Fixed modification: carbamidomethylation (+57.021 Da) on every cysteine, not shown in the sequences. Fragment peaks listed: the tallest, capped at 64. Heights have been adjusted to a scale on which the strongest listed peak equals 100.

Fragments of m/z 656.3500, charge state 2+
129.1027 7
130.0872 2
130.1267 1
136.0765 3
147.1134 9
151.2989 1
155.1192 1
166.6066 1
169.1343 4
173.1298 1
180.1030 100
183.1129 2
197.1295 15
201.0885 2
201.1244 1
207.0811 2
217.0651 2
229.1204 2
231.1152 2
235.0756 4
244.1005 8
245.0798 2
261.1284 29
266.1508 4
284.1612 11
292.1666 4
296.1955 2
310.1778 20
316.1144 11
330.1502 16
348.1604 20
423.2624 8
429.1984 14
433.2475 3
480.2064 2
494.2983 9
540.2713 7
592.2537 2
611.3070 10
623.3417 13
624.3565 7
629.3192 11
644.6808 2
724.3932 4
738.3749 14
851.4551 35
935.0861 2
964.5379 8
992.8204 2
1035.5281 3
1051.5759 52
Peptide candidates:
- IM[+15.9949]SILDEAIYK [99%]
Mods: oxidation on M2; Matched intensity: 64%; Backbone bonds with an ion: 9 of 10; From protein: Dynein regulatory complex protein 10 (IQCD, Q96DY2); Organism: Homo sapiens; Precursor neutral mass: 1310.685 Da; Residues whose order the peaks leave open: I1-M2
Marked peaks: 147.1134 (y1) | 310.1778 (y2) | 423.2624 (y3) | 494.2983 (y4) | 623.3417 (y5) | 738.3749 (y6) | 851.4551 (y7) | 964.5379 (y8) | 1051.5759 (y9) | 261.1284 (b2) | 348.1604 (b3) | 129.1027 (y1-18) | 130.0872 (y1-17) | 292.1666 (y2-18) | 197.1295 (b2-64) | 284.1612 (b3-64) | 330.1502 (b3-18) | 173.1298 (int(SI-28)) | 183.1129 (int(SI-18)) | 201.0885 (int(EA)) | 201.1244 (int(SI)) | 207.0811 (int(M[+15.9949]S-28)) | 217.0651 (int(M[+15.9949]S-18)) | 229.1204 (int(LD)) | 235.0756 (int(M[+15.9949]S)) | 245.0798 (int(DE)) | 316.1144 (int(DEA)) | 429.1984 (int(LDEA)) | 136.0765 (Imm-Y)

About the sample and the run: The sample was prepared from Homo sapiens. Digestion was done with trypsin. Fragmentation | HCD.